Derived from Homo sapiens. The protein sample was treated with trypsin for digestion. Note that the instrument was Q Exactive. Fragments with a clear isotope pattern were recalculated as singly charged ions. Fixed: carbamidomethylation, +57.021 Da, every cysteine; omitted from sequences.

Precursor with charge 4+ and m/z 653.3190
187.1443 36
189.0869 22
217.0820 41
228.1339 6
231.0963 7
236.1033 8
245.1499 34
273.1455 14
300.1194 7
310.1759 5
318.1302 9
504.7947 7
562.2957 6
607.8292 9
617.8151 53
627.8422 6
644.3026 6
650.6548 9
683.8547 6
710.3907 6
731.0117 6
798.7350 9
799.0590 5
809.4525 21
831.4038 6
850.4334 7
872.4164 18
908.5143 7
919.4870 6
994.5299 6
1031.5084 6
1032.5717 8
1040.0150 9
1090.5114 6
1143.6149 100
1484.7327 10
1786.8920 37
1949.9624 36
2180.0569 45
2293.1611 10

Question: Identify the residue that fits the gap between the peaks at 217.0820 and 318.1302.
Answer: The distance between the peaks is 101.0482, which fits the residue mass of threonine (T), 101.0477.

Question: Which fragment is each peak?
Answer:
- y2, 310.1759
- y9, 994.5299
- y11^2, 627.8422
- y13, 1484.7327
- y15^2, 850.4334
- y16, 1786.8920
- y17, 1949.9624
- y17^3, 650.6548
- y18^2, 1040.0150
- y19, 2180.0569
- y19^2, 1090.5114
- y20, 2293.1611
- y21^3, 798.7350
- b2, 217.0820
- b3, 318.1302
- y18-NH3^2, 1031.5084
- b3-H2O, 300.1194
- a2, 189.0869
- TE internal, 231.0963

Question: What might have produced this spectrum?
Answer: TDTLTEYSSKDDFIAGRPTTTYK (99%)

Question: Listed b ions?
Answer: b2 and b3.